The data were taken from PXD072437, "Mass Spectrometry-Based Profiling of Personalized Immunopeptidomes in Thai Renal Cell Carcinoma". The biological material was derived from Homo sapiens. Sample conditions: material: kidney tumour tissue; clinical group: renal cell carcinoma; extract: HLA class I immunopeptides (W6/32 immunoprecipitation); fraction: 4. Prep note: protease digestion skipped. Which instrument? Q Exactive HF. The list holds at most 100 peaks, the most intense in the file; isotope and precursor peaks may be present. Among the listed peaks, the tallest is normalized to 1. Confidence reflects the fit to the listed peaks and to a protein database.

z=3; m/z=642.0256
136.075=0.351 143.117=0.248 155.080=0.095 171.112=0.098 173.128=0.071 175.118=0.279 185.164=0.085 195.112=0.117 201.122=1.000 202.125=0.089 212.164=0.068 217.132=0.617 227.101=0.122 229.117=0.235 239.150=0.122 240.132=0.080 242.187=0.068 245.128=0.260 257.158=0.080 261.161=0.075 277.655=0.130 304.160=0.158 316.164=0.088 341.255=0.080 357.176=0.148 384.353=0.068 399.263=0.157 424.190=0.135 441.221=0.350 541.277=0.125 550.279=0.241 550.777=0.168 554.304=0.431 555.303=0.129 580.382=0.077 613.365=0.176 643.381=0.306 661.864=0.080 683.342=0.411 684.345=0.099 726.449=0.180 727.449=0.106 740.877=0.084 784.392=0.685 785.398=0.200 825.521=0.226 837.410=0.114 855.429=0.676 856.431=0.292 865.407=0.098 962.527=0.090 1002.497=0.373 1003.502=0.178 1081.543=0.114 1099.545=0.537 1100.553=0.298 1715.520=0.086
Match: DLQKKLVPFATELHER
Certainty: very strong, 99%
Chemical formula: C87H142N24O25
Calculated monoisotopic mass: 1923.0578 Da
Mass error: -1.5 ppm
Explained intensity: 79%
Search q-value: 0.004
From protein: Apolipoprotein A-IV (APOA4, P06727)
Residues: 75-90
Protein's organism: Homo sapiens
Residues whose order the peaks leave open: D1-L2
Assigned peaks: a2 201.122, y6 784.392, y7 855.429, int. PF-28 217.132, y9 1099.545, y4 554.304, y5 683.342, y8 1002.497, y3 441.221, y9 13C 1100.553, y7 13C 856.431, y1 175.118, int. PF 245.128, y9(2+) 550.279, b2 229.117, b7 825.521, y6 13C 785.398, b6 726.449, y8 13C 1003.502, b5 613.365, y9(2+) 13C 550.777, y2 304.160, b3 357.176, y3-17 424.190, y4(2+) 277.655, y4 13C 555.303, y9-18(2+) 541.277, y9-18 1081.543, y7-18 837.410, b6 13C 727.449, y5 13C 684.345, precursor(2+) 962.527, a2 13C 202.125, int. PFA 316.164, int. QK 257.158, int. KLV 341.255, int. KL 242.187